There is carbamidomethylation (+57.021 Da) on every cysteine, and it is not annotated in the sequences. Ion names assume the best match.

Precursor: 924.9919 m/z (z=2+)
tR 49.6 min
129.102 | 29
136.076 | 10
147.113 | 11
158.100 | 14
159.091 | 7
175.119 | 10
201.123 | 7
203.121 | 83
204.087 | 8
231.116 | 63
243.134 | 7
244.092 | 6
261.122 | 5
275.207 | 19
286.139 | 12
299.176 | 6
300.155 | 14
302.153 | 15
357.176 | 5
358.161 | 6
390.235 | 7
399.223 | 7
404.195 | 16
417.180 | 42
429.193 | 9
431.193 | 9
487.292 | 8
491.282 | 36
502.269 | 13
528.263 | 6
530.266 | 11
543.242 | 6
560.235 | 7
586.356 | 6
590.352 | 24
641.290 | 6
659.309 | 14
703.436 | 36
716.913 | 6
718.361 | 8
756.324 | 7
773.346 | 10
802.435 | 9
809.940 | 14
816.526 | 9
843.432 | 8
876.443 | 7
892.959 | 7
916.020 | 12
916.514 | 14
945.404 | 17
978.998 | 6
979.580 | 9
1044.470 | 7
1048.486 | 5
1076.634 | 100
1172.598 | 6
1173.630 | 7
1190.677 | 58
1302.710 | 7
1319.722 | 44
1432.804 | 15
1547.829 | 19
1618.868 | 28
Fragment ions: 147.113 (y1) | 275.207 (y2) | 390.235 (y3) | 491.282 (y4) | 590.352 (y5) | 703.436 (y6) | 816.526 (y7) | 979.580 (y8) | 1076.634 (y9) | 1190.677 (y10) | 1319.722 (y11) | 1432.804 (y12) | 716.913 (y12++) | 1547.829 (y13) | 1618.868 (y14) | 809.940 (y14++) | 231.116 (b2) | 302.153 (b3) | 417.180 (b4) | 530.266 (b5) | 659.309 (b6) | 773.346 (b7) | 129.102 (y1-H2O) | 641.290 (b6-H2O) | 756.324 (b7-NH3) | 843.432 (b15-NH3++) | 203.121 (a2) | 502.269 (a5) | 201.123 (int(VT)) | 243.134 (int(LE)) | 244.092 (int(EN)) | 261.122 (int(PY)) | 286.139 (int(VAD)) | 300.155 (int(ADL)) | 357.176 (int(LEN)) | 358.161 (int(DLE)) | 399.223 (int(VADL)) | 487.292 (int(PYIL)) | 586.356 (int(PYILV)) | 136.076 (imm(Y))
Peptide call: MVADLENPYILVTDKK (prob. 0.99)
Modifications: none
Formula: C83H137N19O26S
Calculated monoisotopic mass: 1847.9703 Da
Precursor error: -0.6 ppm
Intensity explained: 80%
Backbone bonds with an ion: 14 of 15
Precursor neutral mass: 1847.969 Da
Order taken from the database: M1-V2

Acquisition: Protease used: trypsin.